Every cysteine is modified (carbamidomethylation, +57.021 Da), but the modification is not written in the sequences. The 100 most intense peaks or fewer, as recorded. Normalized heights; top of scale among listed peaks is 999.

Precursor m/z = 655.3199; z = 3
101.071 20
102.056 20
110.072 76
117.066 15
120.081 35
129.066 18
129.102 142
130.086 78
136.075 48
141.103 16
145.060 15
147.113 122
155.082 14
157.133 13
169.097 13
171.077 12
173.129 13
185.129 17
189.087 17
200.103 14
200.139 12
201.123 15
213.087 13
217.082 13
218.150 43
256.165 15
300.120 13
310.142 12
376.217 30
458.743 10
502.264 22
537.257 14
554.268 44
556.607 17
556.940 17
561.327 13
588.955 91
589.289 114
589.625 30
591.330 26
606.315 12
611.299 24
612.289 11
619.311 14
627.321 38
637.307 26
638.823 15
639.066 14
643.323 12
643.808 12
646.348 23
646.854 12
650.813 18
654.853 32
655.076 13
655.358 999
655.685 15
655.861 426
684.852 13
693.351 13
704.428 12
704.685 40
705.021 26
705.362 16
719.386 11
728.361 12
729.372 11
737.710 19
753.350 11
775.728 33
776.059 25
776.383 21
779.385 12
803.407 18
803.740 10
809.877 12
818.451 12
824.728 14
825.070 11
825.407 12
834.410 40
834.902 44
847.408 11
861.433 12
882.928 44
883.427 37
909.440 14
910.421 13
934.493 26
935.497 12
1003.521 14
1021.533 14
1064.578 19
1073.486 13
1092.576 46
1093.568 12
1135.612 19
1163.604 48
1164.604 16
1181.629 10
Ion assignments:
ion	m/z
y1	147.11
y8	910.42
y9	1073.49
y9^2	537.26
y12^2	684.85
y13^2	728.36
y15^2	834.41
y16^2	882.93
y16^3	588.96
b2	129.07
b3	200.10
b18^2	909.44
y1-H2O	129.10
y1-NH3	130.09
y11-H2O^2	627.32
a2	101.07
PDS internal	300.12
PPD internal	310.14
Imm-Y	136.08
y16^3 M+1	589.29
y16^3 M+2	589.63
y16^2 M+1	883.43
Best hit: GAAPPDSPVVYSDRAGYNK (99%)
Explained intensity: 25%
Bond coverage: 8 of 18
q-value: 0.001
From protein: LIM and cysteine-rich domains protein 1 (LMCD1, Q9NZU5)
Protein positions: 248-266
Organism: Homo sapiens
Neutral mass: 1962.938 Da
Apparently also in the isolation window: SRFTVLTESAAK (2+), giving y2 218.15, y4 376.22, b5 591.33, y6 606.32, b9 1021.53, b10 1092.58, b11 1163.60

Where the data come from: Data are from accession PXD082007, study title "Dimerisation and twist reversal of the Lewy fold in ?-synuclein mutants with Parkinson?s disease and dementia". organism=Homo sapiens. Sarkosyl-insoluble pellets dissolved in hexafluoroisopropanol, dried, reduced/alkylated in urea, digested with Lys-C then trypsin, desalted on C18/Poros R3 stage tips; label-free LC-MS/MS on Q Exactive Plus Orbitrap. The sample: material: brain; extract: sarkosyl-insoluble fraction; clinical group: Parkinson's disease; method: label-free LC-MS/MS, Q Exactive Plus. Digestion was done with trypsin. Fragmentation was done with HCD.